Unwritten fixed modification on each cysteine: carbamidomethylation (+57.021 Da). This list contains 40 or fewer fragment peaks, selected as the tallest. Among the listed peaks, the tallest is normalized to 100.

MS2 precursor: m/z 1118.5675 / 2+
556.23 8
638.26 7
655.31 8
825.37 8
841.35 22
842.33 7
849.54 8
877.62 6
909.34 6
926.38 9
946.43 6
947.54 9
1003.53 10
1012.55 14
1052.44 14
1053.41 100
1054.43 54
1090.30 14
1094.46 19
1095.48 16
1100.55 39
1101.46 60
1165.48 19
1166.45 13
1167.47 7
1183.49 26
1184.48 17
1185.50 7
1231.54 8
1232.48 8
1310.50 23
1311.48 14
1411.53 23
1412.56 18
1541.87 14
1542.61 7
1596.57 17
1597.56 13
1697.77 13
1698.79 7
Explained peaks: 556.23 y4+; 655.31 y5+; 841.35 y6+; 1053.41 y8+; 1310.50 y10+; 1411.53 y11+; 1596.57 y13+; 1012.55 y17++; 825.37 b8+; 926.38 b9+; 1183.49 b11+; 638.26 y5-NH3+; 1003.53 y17-H2O++; 909.34 b9-NH3+; 1094.46 b10-H2O+; 1165.48 b11-H2O+; 842.33 y6+ isotope; 1054.43 y8+ isotope; 1184.48 b11+ isotope; 1311.48 y10+ isotope; 1412.56 y11+ isotope; 1597.56 y13+ isotope
Call: LVEGLQGQTWAPDWVEELR[Label:13C(6)15N(4)] (prob. 0.99)
PTMs: a heavy SILAC label on R19 | Formula: C95[13C]6H152N22[15N]4O31 | Calculated mass: 2235.1200 Da | Intensity explained: 63% | Backbone bonds with an ion: 8 of 18 | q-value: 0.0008 | Protein: 2-hydroxyacyl-CoA lyase 2 (ILVBL, A1L0T0) | Protein's organism: Homo sapiens | Neutral mass: 2235.120 Da

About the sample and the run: The sample is from Homo sapiens. Digest: trypsin. The instrument in this experiment was LTQ Orbitrap Velos. Low-resolution MS/MS; allow 0.5 m/z on fragment masses.